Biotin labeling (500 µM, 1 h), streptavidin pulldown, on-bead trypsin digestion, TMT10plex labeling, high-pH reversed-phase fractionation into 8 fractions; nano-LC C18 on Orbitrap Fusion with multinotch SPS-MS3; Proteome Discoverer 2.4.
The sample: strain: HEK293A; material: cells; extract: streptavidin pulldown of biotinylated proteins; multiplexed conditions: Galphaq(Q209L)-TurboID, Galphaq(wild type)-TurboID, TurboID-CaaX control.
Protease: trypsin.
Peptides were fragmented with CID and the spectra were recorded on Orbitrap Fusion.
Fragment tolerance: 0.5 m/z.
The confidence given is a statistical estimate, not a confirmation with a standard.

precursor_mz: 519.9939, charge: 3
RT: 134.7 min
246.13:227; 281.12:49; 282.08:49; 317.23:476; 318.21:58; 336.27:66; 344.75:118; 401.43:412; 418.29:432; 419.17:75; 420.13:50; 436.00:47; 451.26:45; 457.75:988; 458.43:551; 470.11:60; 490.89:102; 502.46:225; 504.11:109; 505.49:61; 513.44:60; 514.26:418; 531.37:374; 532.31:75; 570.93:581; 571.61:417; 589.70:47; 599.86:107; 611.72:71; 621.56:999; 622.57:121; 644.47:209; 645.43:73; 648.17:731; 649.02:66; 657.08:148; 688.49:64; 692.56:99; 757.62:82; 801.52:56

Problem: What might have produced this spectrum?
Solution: (tmtpro)-SQPAILLLTAAR
Chance of being right: 99%

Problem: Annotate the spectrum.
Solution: [(246.13, "y2"), (317.23, "y3"), (418.29, "y4"), (531.37, "y5"), (644.47, "y6"), (757.62, "y7"), (436.00, "y8++"), (688.49, "b4"), (344.75, "b4++"), (801.52, "b5"), (457.75, "b6++"), (570.93, "b8++"), (621.56, "b9++"), (657.08, "b10++"), (692.56, "b11++"), (513.44, "y5-H2O"), (505.49, "b7-H2O++"), (648.17, "b10-H2O++"), (419.17, "y4 iso1"), (532.31, "y5 iso1"), (645.43, "y6 iso1")]